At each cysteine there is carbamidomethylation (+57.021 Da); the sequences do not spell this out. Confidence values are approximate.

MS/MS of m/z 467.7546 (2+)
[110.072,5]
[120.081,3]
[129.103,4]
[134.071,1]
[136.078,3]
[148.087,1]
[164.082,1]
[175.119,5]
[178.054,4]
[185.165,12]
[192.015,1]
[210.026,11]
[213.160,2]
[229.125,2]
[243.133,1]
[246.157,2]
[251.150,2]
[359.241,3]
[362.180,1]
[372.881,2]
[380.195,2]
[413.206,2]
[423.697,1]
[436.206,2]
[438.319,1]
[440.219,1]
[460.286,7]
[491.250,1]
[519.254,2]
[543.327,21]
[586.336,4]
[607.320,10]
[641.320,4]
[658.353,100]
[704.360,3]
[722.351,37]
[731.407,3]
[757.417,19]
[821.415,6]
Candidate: LVDM(ox)TIAR
Estimated probability: 99%
Alternative assignments: none in contention
Formula: C39H71N11O13S
Precursor error: -0.8 ppm
Explained intensity: 77%
Bond coverage: 7 of 7
Protein match: Uncharacterized protein (CHLRE_02g141100v5, A8J0N1)
Taxon: Chlamydomonas reinhardtii
Precursor neutral mass: 933.495 Da
Residues whose order the peaks leave open: none
Fragment ions:
658.353 → y6-CH4SO
722.351 → y6
543.327 → y5-CH4SO
757.417 → y7-CH4SO
185.165 → a2
607.320 → y5
460.286 → y4
821.415 → y7
175.119 → y1
359.241 → y3
246.157 → y2
213.160 → b2

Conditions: Organism(s): Chlamydomonas reinhardtii. Digestion was done with trypsin. Which instrument? Q Exactive HF.